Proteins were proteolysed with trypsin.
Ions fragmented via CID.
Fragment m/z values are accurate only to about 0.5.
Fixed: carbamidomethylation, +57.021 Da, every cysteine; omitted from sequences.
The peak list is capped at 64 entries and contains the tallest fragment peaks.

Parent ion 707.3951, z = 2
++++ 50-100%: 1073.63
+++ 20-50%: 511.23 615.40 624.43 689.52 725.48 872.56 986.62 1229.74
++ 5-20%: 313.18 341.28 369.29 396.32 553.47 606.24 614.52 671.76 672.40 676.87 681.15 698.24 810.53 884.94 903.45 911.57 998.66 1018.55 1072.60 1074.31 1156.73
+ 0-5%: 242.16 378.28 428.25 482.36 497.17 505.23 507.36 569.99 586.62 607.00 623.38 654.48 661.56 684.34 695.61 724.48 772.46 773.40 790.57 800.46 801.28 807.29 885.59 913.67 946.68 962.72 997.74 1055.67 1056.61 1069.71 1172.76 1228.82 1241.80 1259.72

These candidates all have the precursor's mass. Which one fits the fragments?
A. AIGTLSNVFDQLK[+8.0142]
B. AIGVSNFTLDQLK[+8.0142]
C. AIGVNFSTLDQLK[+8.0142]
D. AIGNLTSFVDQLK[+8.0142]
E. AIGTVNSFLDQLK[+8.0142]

B, AIGVSNFTLDQLK[+8.0142]. Matched b and y ion counts: 11 for A, 20 for B, 17 for C, 12 for D and 13 for E.

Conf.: 99%
Annotated peaks: y9 1073.63, y6 725.48, y11 1229.74, b7 689.52, y7 872.56, y5 624.43, y8 986.62, y4 511.23, y11++ 615.40, prec-H2O++ 698.24, a4 313.18, b7-NH3 672.40, b10 1018.55, b9 903.45, b4 341.28, y3 396.32, b8-H2O 772.46, b3 242.16, b8 790.57, b12-H2O 1241.80, b12 1259.72, y9-H2O 1055.67, y10 1172.76, b5 428.25, y3-H2O 378.28, b9-H2O 885.59